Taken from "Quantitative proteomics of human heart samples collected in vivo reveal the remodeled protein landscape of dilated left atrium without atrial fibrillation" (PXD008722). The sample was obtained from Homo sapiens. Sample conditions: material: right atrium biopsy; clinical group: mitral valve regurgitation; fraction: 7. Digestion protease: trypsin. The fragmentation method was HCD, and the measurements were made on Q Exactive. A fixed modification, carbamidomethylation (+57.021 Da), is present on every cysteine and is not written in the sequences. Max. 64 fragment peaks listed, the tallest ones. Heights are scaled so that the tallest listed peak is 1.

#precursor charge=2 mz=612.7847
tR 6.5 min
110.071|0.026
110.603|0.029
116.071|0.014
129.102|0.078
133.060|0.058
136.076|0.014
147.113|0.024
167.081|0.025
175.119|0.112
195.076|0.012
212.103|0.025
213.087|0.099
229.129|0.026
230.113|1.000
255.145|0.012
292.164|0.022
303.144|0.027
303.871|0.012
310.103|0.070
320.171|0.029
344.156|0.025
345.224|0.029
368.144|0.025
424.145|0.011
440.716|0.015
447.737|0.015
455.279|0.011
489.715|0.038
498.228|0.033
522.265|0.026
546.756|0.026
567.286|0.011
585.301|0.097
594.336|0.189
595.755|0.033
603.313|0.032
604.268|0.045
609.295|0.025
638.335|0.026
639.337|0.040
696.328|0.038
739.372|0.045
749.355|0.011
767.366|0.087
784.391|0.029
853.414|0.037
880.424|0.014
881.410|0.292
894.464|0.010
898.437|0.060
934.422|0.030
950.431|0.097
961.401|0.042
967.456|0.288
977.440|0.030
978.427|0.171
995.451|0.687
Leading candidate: YRTTSSANNPN
Confidence in the match: 0.99
Modified residues: none | Chemical formula: C49H77N17O20 | Precursor error: +1.4 ppm | Intensity explained: 71% | Cleavages seen: 8 of 10 | Taxon: Homo sapiens | Termini: one end was not made by the enzyme | Residues the ladder does not order: Y1-R2
Identified fragments: [(133.060, "y(1)"), (230.113, "y(2)"), (344.156, "y(3)"), (320.171, "b(2)"), (522.265, "b(4)"), (609.295, "b(5)"), (696.328, "b(6)"), (767.366, "b(7)"), (881.410, "b(8)"), (995.451, "b(9)"), (498.228, "b(9)^2+"), (546.756, "b(10)^2+"), (212.103, "y(2)-18"), (213.087, "y(2)-17"), (303.144, "b(2)-17"), (749.355, "b(7)-18"), (977.440, "b(9)-18"), (978.427, "b(9)-17"), (489.715, "b(9)-17^2+"), (739.372, "a(7)"), (853.414, "a(8)"), (967.456, "a(9)"), (604.268, "p-17^2+"), (136.076, "immonium Y")]